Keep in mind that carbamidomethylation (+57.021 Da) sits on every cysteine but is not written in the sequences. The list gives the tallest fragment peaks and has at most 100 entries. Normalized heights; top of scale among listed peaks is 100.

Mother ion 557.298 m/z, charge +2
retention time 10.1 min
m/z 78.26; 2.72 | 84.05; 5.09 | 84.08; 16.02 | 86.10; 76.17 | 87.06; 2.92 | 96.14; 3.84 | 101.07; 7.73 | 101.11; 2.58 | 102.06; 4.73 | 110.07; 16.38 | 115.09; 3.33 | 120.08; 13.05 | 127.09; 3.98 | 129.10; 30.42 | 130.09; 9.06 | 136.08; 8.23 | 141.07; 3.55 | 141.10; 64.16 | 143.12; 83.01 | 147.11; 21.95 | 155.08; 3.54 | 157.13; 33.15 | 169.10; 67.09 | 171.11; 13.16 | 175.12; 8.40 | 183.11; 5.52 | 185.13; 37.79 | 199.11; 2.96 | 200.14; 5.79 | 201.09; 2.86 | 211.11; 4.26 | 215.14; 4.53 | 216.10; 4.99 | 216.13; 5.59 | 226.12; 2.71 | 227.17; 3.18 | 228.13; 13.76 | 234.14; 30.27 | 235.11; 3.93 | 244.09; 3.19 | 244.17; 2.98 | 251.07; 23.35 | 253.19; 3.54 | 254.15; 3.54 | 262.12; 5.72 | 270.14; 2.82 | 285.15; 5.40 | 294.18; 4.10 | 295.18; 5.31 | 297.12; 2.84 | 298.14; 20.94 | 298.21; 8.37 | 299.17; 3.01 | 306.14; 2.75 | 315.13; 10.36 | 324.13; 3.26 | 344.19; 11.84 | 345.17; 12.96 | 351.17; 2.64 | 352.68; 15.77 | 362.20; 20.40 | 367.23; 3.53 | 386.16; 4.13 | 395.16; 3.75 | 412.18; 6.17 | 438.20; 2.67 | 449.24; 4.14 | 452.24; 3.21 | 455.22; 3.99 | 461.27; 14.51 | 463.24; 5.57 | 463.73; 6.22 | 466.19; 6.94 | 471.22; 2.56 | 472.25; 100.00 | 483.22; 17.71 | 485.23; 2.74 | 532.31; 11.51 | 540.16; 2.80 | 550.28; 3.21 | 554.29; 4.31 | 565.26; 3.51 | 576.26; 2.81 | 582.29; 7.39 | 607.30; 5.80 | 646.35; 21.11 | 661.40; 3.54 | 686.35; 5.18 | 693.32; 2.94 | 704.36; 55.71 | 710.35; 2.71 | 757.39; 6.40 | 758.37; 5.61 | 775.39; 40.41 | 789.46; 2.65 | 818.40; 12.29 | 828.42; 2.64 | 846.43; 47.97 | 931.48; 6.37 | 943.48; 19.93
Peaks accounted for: 84.05 is E-18 immonium; 84.08 is K-17 immonium; 86.10 is L/I immonium; 87.06 is N immonium; 101.07 is Q immonium; 101.11 is K immonium; 102.06 is E immonium; 129.10 is y1-18; 130.09 is y1-17; 141.10 is internal PA-28; 143.12 is a2; 147.11 is y1; 169.10 is internal PA; 171.11 is b2; 200.14 is internal VQ-28; 201.09 is internal AE; 216.10 is internal QS; 216.13 is y2-18; 228.13 is internal VQ; 234.14 is y2; 244.09 is internal EN; 285.15 is internal NAV; 297.12 is internal AEN-18; 298.14 is internal PAE; 299.17 is internal AVQ; 315.13 is internal AEN; 344.19 is y3-18; 345.17 is y3-17; 362.20 is y3; 386.16 is internal AENA; 412.18 is internal PAEN; 461.27 is y4; 463.24 is y9-18^2; 472.25 is y9^2; 483.22 is internal PAENA; 532.31 is y5; 554.29 is a6; 565.26 is b6-17; 582.29 is b6; 646.35 is y6; 757.39 is y7-18; 758.37 is y7-17; 775.39 is y7; 828.42 is y8-18; 846.43 is y8; 943.48 is y9
First choice: GIPAENAVQSK
Confidence: confident, 99%
Could also be: -
Modifications: none; Elemental formula: C47H80N14O17; Calculated monoisotopic mass: 1112.5826 Da; Intensity explained: 69%; Bond coverage: 9 of 10; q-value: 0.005; Neutral mass: 1112.581 Da; Order taken from the database: G1-I2

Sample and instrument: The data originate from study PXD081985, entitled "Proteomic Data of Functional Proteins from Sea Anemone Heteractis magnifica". Sample conditions: organism: Heteractis magnifica; material: tentacle tissue. The peptides result from digestion with trypsin. These are HCD spectra acquired on Q Exactive.